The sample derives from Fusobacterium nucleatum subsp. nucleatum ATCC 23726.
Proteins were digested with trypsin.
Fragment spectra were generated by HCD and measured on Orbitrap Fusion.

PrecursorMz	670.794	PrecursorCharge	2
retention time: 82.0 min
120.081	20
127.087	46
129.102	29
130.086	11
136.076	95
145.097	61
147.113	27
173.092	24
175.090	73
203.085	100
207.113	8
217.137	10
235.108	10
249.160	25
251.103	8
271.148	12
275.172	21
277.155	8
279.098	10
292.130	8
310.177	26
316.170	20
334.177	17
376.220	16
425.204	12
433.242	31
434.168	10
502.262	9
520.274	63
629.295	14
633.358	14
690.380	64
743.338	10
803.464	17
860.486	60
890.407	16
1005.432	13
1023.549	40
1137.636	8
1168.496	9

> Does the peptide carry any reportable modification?
No, none.

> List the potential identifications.
TAYDFNGFDYK [confident]

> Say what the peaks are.
147.113 y1; 310.177 y2; 425.204 y3; 629.295 y5; 743.338 y6; 890.407 y7; 1005.432 y8; 1168.496 y9; 173.092 b2; 129.102 y1-18; 130.086 y1-17; 145.097 a2; 434.168 int. DFNG; 120.081 immonium F; 136.076 immonium Y
Another precursor seems to contribute: AMIYGLGISGTGAK (2+, m/z 669.86): 203.085 b2; 275.172 y3; 316.170 b3; 376.220 y4; 433.242 y5; 520.274 y6; 633.358 y7; 690.380 y8; 803.464 y9; 860.486 y10; 1023.549 y11